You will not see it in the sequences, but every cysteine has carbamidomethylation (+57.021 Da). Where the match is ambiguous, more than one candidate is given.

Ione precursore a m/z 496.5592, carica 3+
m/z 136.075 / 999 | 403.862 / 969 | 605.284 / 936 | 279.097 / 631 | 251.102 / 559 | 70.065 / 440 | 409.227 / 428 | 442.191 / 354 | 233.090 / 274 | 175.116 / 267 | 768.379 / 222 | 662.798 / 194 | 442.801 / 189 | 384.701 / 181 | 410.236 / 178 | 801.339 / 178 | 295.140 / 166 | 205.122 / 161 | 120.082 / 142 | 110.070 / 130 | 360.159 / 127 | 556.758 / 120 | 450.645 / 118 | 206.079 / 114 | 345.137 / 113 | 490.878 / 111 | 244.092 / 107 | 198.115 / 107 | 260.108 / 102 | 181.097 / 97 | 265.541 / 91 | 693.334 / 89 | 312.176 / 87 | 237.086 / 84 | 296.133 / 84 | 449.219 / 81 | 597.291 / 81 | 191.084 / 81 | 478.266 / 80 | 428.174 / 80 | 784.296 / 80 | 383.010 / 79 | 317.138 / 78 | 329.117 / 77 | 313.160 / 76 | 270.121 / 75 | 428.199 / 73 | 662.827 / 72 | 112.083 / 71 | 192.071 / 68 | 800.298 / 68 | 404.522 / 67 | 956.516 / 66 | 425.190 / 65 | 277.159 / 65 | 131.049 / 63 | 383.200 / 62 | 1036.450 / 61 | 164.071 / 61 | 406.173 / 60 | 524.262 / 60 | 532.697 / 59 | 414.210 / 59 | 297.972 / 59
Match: YDPTNEPFDPHR (99%)
Calculated monoisotopic mass: 1486.6477 Da | Error: +5.4 ppm | Matched intensity: 65% | Precursor neutral mass: 1486.656 Da | Order not fixed by the main ion series: T4-N5, P7-F8
Peak labels:
  70.07 imm(P)
  110.07 imm(H)
  120.08 imm(F)
  136.08 imm(Y)
  175.12 y1
  205.12 y3++
  244.09 NE internal
  251.10 a2
  279.10 b2
  312.18 y2
  345.14 TNE internal
  403.86 y10+++
  409.23 y3
  428.17 DPTN internal
  442.19 PTNE internal
  449.22 y7++
  490.88 prec-NH3+++
  524.26 y4
  556.76 y9++
  605.28 y10++
  662.80 y11++
  768.38 y6
  800.30 b7-NH3

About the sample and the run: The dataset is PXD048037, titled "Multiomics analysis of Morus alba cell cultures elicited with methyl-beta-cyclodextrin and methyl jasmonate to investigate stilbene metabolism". The analysed material came from Morus alba. Lyophilized cells washed, phenol protein extraction, methanol/ammonium acetate precipitation, trypsin digestion, C18 cleanup; Agilent 1290 UHPLC with AdvanceBio Peptide mapping column, 3-40% ACN gradient, 6550 iFunnel Q-TOF, Auto MS/MS top 20, label-free. Conditions of this sample: material: suspension culture cells; extract: total protein, phenol extraction, tryptic digest; treatment: control (unelicited); time: 24 h. The protease here was trypsin. Instrument: 6550 iFunnel Q-TOF LC/MS (fragmentation by CID).